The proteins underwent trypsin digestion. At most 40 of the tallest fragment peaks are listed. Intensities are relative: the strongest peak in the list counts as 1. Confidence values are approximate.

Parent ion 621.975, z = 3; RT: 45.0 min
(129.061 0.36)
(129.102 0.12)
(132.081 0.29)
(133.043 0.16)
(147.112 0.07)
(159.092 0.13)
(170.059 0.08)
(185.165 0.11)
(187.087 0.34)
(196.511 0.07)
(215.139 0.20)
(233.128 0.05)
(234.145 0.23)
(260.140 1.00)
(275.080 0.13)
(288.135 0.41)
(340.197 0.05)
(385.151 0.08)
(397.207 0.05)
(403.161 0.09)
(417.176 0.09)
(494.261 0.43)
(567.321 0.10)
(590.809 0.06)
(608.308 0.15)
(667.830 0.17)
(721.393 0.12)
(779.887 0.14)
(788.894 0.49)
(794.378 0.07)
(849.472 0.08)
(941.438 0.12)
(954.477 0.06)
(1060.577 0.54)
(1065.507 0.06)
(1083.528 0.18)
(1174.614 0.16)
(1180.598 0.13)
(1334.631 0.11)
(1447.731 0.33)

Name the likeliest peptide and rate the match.
1. TWEIC[+57.0215]NPNKLNPYSK (99%)

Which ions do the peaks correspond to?
m/z 129.10: y1-H2O
m/z 133.04: Imm-C(cam)
m/z 147.11: y1
m/z 159.09: Imm-W
m/z 234.15: y2
m/z 260.14: a2
m/z 275.08: int. C[+57.0215]N
m/z 288.14: b2
m/z 340.20: int. PNK
m/z 385.15: int. EIC[+57.0215]-H2O
m/z 397.21: y3
m/z 403.16: int. EIC[+57.0215]
m/z 417.18: b3
m/z 494.26: y4
m/z 567.32: int. PNKLN
m/z 608.31: y5
m/z 667.83: y11 2+
m/z 721.39: y6
m/z 779.89: y13-H2O 2+
m/z 788.89: y13 2+
m/z 849.47: y7
m/z 1060.58: y9
m/z 1174.61: y10
m/z 1334.63: y11
m/z 1447.73: y12

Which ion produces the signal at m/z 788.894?
m/z 788.894 is assigned as y13 2+, that is, the last 13 residues (EICNPNKLNPYSK), charge 2+.

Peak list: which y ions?
y1, y2, y3, y4, y5, y6, y7, y9, y10, y11, y12 and y13.

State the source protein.
Amine oxidase (SMACR_00731, A0A8S9A3S4), residues 505 to 519.

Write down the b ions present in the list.
b2 and b3.